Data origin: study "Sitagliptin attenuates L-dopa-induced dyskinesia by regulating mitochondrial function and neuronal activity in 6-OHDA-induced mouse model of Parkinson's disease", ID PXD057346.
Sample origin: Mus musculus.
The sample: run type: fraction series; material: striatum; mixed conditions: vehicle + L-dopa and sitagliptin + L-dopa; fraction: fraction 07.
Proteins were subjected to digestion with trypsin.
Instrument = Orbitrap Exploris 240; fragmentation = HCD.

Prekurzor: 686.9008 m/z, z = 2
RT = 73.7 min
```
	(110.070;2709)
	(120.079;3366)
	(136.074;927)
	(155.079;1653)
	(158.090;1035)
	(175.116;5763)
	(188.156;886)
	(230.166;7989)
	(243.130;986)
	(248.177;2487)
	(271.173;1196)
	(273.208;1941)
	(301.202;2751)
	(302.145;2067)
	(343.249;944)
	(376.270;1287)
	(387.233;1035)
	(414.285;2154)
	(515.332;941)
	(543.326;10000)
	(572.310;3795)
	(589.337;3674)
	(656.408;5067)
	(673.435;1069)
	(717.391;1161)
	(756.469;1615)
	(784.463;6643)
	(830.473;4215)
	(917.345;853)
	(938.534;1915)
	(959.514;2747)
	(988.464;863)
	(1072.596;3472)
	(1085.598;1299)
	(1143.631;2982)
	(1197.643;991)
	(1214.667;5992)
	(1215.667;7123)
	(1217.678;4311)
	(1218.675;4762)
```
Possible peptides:
- (tmt)-ALEIQPGFIR - 0.99
Matched intensity: 66%; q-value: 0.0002; Protein match: PEX5-related protein (Pex5l, Q8C437); Protein's organism: Mus musculus
Fragment annotation: 120.079 Imm-F; 155.079 PG internal; 158.090 y1-NH3; 175.116 y1; 230.166 cleaved tag; 243.130 LE internal; 271.173 y2-NH3; 273.208 a1; 301.202 b1; 302.145 PGF internal; 414.285 b2; 515.332 a3; 543.326 b3; 572.310 y5-NH3; 589.337 y5; 656.408 b4; 717.391 y6; 756.469 a5; 784.463 b5; 830.473 y7; 938.534 b7; 959.514 y8; 1072.596 y9; 1085.598 b8